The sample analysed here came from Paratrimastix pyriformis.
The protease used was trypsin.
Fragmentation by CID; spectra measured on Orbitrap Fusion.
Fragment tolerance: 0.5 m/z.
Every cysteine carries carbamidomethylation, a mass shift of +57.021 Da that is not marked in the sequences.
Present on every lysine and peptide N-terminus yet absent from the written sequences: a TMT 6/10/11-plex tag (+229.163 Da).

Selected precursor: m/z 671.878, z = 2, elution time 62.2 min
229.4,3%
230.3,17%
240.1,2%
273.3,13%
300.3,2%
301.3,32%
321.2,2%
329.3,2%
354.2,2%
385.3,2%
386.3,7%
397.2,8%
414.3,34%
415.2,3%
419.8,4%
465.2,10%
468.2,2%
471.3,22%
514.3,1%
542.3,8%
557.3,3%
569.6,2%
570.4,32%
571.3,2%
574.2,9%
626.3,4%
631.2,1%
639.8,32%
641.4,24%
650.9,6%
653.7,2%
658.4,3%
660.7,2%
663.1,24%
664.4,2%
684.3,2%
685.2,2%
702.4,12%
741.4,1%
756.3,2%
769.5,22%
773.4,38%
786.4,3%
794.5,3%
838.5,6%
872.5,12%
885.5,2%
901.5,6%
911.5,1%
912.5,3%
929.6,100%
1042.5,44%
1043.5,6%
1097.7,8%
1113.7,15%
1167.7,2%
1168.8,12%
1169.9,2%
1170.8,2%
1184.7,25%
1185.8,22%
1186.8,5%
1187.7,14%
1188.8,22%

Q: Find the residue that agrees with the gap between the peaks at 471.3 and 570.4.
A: The distance between the peaks is 99.1, which fits the residue mass of valine (V), 99.1.

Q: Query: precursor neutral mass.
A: Result 1341.741 Da; calc: (m/z − 1.00728) × 2.

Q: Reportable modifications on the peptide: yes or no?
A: Nope.

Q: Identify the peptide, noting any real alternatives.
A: ALGVAQCPAAR
Posterior probability: 0.99

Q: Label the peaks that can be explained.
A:
574.2: y5
702.4: y6
773.4: y7
872.5: y8
465.2: y9 2+
1042.5: y10
301.3: b1
471.3: b3
570.4: b4
641.4: b5
769.5: b6
1097.7: b9
1168.8: b10
300.3: y3-NH3
557.3: y5-NH3
273.3: a1
386.3: a2
542.3: a4
901.5: a7
397.2: y4-NH3 or b2-NH3
414.3: y4 or b2
929.6: y9 or b7
663.1: precursor-H2O 2+
571.3: b4 isotope
1043.5: y10 isotope
1169.9: b10 isotope